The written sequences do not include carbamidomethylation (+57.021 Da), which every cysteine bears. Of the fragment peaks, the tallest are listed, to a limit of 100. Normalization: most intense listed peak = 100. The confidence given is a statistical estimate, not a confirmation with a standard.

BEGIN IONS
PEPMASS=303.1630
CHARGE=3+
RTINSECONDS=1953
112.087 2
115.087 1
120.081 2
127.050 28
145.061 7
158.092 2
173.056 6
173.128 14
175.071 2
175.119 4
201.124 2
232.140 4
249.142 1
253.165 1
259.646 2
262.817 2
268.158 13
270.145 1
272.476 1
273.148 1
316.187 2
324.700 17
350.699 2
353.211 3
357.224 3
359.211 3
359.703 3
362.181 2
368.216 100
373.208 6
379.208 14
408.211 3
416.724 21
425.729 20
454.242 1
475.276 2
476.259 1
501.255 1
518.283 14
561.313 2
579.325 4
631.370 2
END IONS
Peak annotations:
m/z 175.119: y1
m/z 232.140: y2
m/z 379.208: y3
m/z 268.158: y4++
m/z 324.700: y5++
m/z 368.216: y6++
m/z 425.729: y7++
m/z 173.056: b2
m/z 158.092: y1-NH3
m/z 362.181: y3-NH3
m/z 518.283: y4-NH3
m/z 259.646: y4-NH3++
m/z 631.370: y5-NH3
m/z 316.187: y5-NH3++
m/z 359.211: y6-H2O++
m/z 359.703: y6-NH3++
m/z 416.724: y7-H2O++
m/z 145.061: a2
m/z 454.242: precursor++
m/z 173.128: int SI-CO
m/z 201.124: int SI
m/z 357.224: int SIR
m/z 112.087: imm(R-NH3)
m/z 120.081: imm(F)
Suggested sequence: GDSIRFGR (very strong, 99%)
PTMs: none | Monoisotopic mass: 906.4672 Da | Intensity explained: 80% | Backbone bonds with an ion: 7 of 7 | Organism: Homo sapiens | Neutral mass: 906.467 Da | Order not shown by the fragments: none

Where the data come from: Species: Homo sapiens. Fragmented using HCD.